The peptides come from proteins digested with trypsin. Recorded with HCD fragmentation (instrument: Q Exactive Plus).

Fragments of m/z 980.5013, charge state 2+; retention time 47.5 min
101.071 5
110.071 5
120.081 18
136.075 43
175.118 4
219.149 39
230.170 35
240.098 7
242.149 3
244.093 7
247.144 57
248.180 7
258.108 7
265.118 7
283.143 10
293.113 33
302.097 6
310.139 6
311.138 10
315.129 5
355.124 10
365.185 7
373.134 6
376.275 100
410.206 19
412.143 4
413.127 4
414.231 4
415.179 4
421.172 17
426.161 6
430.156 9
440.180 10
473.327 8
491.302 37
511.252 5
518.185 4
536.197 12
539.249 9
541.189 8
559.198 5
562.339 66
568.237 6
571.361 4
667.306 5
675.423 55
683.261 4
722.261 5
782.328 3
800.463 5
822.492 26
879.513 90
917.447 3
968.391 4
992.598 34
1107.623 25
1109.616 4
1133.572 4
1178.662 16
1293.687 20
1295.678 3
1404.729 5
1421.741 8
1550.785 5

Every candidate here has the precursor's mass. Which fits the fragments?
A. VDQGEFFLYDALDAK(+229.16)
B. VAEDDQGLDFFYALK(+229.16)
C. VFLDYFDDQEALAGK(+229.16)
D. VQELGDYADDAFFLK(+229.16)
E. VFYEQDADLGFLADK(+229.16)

The answer is E, VFYEQDADLGFLADK(+229.16). For the b and y ions, the match counts are 3 for A, 2 for B, 2 for C, 1 for D and 18 for E.

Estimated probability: 0.99
Annotated peaks:
101.071	imm Q
120.081	imm F
136.075	imm Y
219.149	a2+
230.170	tag ion
240.098	int(EQ-H2O)
244.093	int(QD)
247.144	b2+
258.108	int(EQ)
265.118	int(YE-CO)
283.143	int(FY-CO)
293.113	int(YE)
302.097	int(DAD)
311.138	int(FY)
315.129	int(QDA)
355.124	int(EQD-H2O)
373.134	int(EQD)
376.275	y1+
410.206	b3+
415.179	int(DADL)
421.172	int(YEQ)
430.156	int(QDAD)
440.180	int(FYE)
491.302	y2+
511.252	a4+
536.197	int(YEQD)
539.249	b4+
562.339	y3+
568.237	int(FYEQ)
667.306	b5+
675.423	y4+
782.328	b6+
822.492	y5+
879.513	y6+
968.391	b8+
992.598	y7+
1107.623	y8+
1178.662	y9+
1293.687	y10+
1404.729	y11-NH3+
1421.741	y11+
1550.785	y12+